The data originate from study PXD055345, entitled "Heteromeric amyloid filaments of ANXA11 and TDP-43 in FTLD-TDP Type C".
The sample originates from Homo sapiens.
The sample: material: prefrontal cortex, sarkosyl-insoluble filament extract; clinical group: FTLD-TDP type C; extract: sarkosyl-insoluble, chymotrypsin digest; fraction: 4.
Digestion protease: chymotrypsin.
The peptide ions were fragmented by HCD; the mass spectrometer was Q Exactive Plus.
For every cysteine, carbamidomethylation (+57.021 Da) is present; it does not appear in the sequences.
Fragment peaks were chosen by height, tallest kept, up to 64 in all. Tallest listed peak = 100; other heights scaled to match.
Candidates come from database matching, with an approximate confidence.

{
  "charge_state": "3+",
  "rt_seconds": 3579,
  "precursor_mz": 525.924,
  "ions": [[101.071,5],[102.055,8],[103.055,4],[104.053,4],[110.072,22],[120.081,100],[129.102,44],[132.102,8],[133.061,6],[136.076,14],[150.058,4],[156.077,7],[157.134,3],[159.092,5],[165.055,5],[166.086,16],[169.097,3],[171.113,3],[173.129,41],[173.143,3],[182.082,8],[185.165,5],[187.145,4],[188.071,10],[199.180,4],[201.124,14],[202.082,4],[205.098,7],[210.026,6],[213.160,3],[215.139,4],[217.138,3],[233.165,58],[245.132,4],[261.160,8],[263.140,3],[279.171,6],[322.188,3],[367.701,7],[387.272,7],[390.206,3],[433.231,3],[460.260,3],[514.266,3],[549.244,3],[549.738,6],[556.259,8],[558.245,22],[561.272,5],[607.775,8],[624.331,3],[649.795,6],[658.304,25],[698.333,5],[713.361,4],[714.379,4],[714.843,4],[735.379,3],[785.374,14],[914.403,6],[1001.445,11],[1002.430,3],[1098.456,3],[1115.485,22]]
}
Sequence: FITVNSESHREAW [confident]
Modified residues: none
Calculated monoisotopic mass: 1574.7478 Da
Matched intensity: 64%
Bond coverage: 10 of 12
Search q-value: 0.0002
Organism: Homo sapiens
Residues the ladder does not order: R10-A12
Ions assigned:
y1	205.098
y4	561.272
y5	698.333
y6	785.374
y7	914.403
y8	1001.445
y9	1115.485
y9++	558.245
y10++	607.775
y11++	658.304
y12++	714.843
b2	261.160
y9-NH3	1098.456
y9-H2O++	549.244
y9-NH3++	549.738
y11-NH3++	649.795
a2	233.165
internal TV-CO	173.129
internal IT-CO	187.145
internal TV	201.124
internal NS	202.082
internal IT	215.139
E immonium	102.055
H immonium	110.072
F immonium	120.081
W immonium	159.092